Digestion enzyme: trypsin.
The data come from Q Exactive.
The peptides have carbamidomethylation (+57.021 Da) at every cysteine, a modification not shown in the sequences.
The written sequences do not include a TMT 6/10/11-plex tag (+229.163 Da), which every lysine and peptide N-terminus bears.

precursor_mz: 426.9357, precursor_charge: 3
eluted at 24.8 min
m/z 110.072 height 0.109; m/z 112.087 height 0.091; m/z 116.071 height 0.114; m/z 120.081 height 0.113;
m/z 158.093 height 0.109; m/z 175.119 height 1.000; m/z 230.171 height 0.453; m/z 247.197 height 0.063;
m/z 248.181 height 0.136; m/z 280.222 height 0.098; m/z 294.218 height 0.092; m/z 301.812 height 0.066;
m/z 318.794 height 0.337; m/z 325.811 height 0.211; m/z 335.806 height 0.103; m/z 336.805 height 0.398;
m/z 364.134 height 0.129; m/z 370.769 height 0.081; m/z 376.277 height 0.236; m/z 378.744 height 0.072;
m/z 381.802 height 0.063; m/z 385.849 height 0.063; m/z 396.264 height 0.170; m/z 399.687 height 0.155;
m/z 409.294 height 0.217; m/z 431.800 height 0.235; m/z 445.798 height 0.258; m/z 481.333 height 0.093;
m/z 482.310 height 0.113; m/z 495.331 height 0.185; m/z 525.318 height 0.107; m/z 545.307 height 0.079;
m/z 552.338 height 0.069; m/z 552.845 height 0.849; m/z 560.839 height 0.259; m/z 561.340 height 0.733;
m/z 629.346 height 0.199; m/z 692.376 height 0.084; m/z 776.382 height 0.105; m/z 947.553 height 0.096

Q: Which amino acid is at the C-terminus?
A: Residue: arginine (R).

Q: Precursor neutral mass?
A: 1277.785 Da, which is the difference m/z − 1.00728 multiplied by 3.

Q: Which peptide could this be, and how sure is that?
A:
1) KFGVVDR (firm)

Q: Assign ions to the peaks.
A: {"175.119": "y1", "545.307": "y5", "692.376": "y6", "294.218": "b1^2", "396.264": "b3^2", "445.798": "b4^2", "495.331": "b5^2", "552.845": "b6^2", "158.093": "y1-NH3", "112.087": "R-NH3 immonium", "120.081": "F immonium", "230.171": "tag ion"}

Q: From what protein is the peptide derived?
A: Protein furry homolog (Fry, E9Q8I9), residues 1995 to 2001.

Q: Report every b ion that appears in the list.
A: b1, b3, b4, b5 and b6.